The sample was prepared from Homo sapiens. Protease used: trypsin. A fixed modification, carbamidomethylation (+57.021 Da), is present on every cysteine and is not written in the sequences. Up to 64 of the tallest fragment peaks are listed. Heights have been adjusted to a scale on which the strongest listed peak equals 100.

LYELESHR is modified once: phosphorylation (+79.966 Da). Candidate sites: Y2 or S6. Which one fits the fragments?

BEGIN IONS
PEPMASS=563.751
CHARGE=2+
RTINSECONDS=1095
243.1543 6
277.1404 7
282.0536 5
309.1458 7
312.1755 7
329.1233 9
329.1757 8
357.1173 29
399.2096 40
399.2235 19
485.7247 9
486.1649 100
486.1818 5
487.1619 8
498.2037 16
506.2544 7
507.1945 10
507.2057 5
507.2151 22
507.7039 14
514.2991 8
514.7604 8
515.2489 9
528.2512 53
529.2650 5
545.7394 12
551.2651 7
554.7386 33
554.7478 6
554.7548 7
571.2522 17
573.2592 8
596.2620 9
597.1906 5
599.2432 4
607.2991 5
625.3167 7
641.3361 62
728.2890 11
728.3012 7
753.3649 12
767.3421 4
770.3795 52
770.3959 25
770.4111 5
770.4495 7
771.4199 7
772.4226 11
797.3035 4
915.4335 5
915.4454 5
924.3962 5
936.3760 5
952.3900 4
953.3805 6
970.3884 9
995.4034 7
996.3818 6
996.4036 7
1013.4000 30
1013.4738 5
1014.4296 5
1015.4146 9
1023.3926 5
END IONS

A modification at Y2 accounts for b3 at 486.1649, y4 at 528.2512 and y5 at 641.3361, whereas one at S6 does not. The peptide is LY(ph)ELESHR; the site is Y2.

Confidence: 99%
Fragment ions: 312.1755 y2 | 399.2096 y3 | 528.2512 y4 | 641.3361 y5 | 770.3795 y6 | 1013.4000 y7 | 507.2057 y7^2+ | 357.1173 b2 | 486.1649 b3 | 599.2432 b4 | 728.2890 b5 | 952.3900 b7 | 753.3649 y6-NH3 | 995.4034 y7-H2O | 996.3818 y7-NH3 | 498.2037 y7-H2O^2+ | 797.3035 b6-H2O | 329.1233 a2 | 571.2522 a4 | 514.7604 parent-H3PO4^2+ | 554.7478 parent-H2O^2+ | 996.4036 y7-H2O M+1